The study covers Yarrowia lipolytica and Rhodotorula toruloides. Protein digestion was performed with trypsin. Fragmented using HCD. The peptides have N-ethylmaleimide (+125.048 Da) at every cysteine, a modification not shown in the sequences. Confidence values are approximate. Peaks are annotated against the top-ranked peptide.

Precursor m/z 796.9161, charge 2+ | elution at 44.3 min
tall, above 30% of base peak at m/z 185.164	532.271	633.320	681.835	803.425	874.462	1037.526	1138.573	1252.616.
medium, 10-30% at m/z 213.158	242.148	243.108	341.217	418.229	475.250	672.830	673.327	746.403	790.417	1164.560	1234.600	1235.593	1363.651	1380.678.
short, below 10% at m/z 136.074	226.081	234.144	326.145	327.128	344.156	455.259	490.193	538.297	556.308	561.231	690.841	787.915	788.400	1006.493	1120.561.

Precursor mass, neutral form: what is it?
M = (m/z − 1.00728) × 2 = 1591.818 Da.

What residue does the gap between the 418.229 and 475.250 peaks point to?
The gap comes to 57.021. The residue that fits is glycine (G), residue mass 57.021.

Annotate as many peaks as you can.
{"y10": 874.462, "y9": 803.425, "y11": 1037.526, "y13": 1252.616, "y7": 633.320, "y12": 1138.573, "a2": 185.164, "y14-18^2+": 681.835, "y6": 532.271, "b2": 213.158, "b3": 341.217, "y14-17": 1363.651, "y5": 475.250, "y4": 418.229, "y14": 1380.678, "int QN": 243.108, "y13-17": 1235.593, "y8": 746.403, "int LQ": 242.148, "y13-18": 1234.600, "b5": 556.308, "y14^2+": 690.841, "int QNT-18": 326.145, "imm(Y)": 136.074, "y12-18": 1120.561, "y2": 234.144, "p-17^2+": 788.400, "int QNT": 344.156, "b5-18": 538.297, "p-18^2+": 787.915, "b4": 455.259}

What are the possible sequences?
VLQNTYAGLTGGPSSK (0.99)